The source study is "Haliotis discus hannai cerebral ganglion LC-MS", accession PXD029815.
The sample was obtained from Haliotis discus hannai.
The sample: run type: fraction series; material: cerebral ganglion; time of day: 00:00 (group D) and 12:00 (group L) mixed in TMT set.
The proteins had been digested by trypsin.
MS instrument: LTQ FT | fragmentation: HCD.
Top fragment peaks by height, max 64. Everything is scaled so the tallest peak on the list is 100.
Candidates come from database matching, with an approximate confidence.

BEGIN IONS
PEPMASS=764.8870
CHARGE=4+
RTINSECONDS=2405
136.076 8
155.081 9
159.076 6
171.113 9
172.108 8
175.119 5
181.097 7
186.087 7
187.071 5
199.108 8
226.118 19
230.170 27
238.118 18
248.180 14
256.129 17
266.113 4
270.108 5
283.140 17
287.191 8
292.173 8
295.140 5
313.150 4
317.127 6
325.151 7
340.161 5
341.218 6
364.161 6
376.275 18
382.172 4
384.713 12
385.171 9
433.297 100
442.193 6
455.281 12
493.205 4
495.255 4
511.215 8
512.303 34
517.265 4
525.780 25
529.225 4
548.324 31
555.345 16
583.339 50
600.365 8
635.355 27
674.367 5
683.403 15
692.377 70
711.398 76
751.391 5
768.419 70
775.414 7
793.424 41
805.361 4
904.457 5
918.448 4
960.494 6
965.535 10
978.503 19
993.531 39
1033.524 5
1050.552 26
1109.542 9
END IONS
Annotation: y1 376.275, y2 433.297, y3 548.324, y4 635.355, y5 692.377, y6 793.424, y8 978.503, y9 1109.542, b1 287.191, b3 455.281, b4 512.303, b5 583.339, b6 711.398, b7 768.419, b9 993.531, b10 1050.552, y5-H2O 674.367, y6-H2O 775.414, y7-NH3 904.457, y8-H2O 960.494, b7-NH3 751.391, b10-NH3 1033.524, a5 555.345, a6 683.403, a9 965.535, internal-GP 155.081, internal-TG 159.076, internal-GL 171.113, internal-PT-H2O 181.097, internal-QG 186.087, internal-GE 187.071, internal-PT 199.108, internal-PQ 226.118, internal-GPT-H2O 238.118, internal-GPT 256.129, internal-QGP 283.140, internal-GPTG 313.150, internal-MGQ 317.127, internal-GPQG 340.161, internal-PTGE 385.171, tag ion 230.170
Possible sequences:
#1 (tmt)-GPAGAQGPQGPTGLSGPTGEMGQTGSDGK(tmt) via the M+1 peak (high)
PTMs: a TMT 6/10/11-plex tag on the N-terminus and a TMT 6/10/11-plex tag on K29
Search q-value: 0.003
Neutral mass: 3055.519 Da (M+1 peak)